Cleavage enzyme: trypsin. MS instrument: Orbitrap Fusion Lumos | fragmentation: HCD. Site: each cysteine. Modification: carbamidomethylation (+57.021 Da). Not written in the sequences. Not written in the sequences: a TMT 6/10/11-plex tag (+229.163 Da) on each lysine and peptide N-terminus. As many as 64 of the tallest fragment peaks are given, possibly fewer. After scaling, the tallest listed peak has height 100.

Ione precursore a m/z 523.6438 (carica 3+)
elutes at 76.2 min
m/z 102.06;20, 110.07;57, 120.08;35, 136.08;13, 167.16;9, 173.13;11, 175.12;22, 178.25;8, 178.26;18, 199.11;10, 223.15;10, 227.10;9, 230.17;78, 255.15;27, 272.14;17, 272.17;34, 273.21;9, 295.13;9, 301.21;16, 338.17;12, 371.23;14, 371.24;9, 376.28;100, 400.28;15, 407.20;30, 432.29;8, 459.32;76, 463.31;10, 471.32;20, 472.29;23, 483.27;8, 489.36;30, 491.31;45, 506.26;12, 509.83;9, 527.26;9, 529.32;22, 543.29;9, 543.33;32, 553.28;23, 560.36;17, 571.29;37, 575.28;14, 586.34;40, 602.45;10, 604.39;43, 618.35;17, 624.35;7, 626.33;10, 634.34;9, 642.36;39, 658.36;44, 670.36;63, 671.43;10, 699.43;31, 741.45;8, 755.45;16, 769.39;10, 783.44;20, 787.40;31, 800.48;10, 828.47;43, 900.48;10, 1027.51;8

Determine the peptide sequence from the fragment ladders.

With m/z 523.6438 and charge 3+, the precursor has a neutral mass of 1567.910 Da.

y ladder as read from the C-terminus, with water plus a proton (19.018) as the base:
y1 376.28: +357.26 = K(+229.16)
y2 491.31: +115.03 = D
y3 604.39: +113.08 = L/I
y4 741.45: +137.06 = H
MH+ - last y ion: 827.47 = an unassigned stretch

b fragments, read from the N-terminus, starting with one proton (1.007):
b1 301.21: +300.20 = A with the terminal +229.16
b2 400.28: +99.07 = V
b3 529.32: +129.04 = E
b4 586.34: +57.02 = G
b5 699.43: +113.09 = L/I
b6 828.47: +129.04 = E

We match the spectrum to AVEGLEHLDK, calculated mass 1567.898 Da. The mass differences alone cannot distinguish L from I.

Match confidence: near certain, 99%
Matched peaks:
376.28: y(1)
230.17: tag ion
110.07: H immonium
491.31: y(2)
604.39: y(3)
828.47: b(6)
586.34: b(4)
699.43: b(5)
529.32: b(3)
102.06: E immonium
301.21: b(1)
400.28: b(2)
371.23: y(4)++
671.43: a(5)
800.48: a(6)
273.21: a(1)
483.27: b(7)++
741.45: y(4)